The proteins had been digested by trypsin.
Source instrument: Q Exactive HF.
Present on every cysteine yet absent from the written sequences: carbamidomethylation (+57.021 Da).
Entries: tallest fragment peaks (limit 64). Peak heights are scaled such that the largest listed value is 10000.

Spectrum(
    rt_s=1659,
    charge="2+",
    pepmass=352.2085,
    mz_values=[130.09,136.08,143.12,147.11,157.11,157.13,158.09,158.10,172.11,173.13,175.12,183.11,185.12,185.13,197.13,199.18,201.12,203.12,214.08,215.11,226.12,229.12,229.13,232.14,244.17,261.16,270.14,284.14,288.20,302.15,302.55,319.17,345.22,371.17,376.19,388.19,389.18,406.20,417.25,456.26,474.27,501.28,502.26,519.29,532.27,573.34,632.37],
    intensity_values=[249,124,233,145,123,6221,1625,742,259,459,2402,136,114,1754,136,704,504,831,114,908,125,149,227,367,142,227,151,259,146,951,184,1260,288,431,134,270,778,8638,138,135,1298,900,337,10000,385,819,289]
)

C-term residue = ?
Arginine, i.e. R.

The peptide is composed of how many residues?
Length: 7 residues.

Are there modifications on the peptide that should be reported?
No.

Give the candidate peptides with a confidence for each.
ALISSGR (0.99)

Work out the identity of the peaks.
| m/z | ion |
|---|---|
| 519.29 | y5 |
| 406.20 | y4 |
| 157.13 | a2 |
| 175.12 | y1 |
| 185.13 | b2 |
| 158.09 | y1-NH3 |
| 319.17 | y3 |
| 302.15 | y3-NH3 |
| 215.11 | y2-NH3 |
| 501.28 | y5-H2O |
| 389.18 | y4-NH3 |
| 201.12 | int IS |
| 173.13 | int IS-CO |
| 232.14 | y2 |
| 502.26 | y5-NH3 |
| 632.37 | y6 |
| 388.19 | y4-H2O |
| 183.11 | int IS-H2O |
| 157.11 | y1-H2O |

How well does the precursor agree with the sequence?
Error in ppm: 0.0 (calculated m/z 352.2085).

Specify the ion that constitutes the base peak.
The peak at m/z 519.29 comes from y5, that is, the last 5 residues (ISSGR), charge 1+.

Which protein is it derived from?
Uncharacterized protein (KK1_008457, A0A151TQD9), residues 271 to 277 (not unique: other genes encoding it, 2).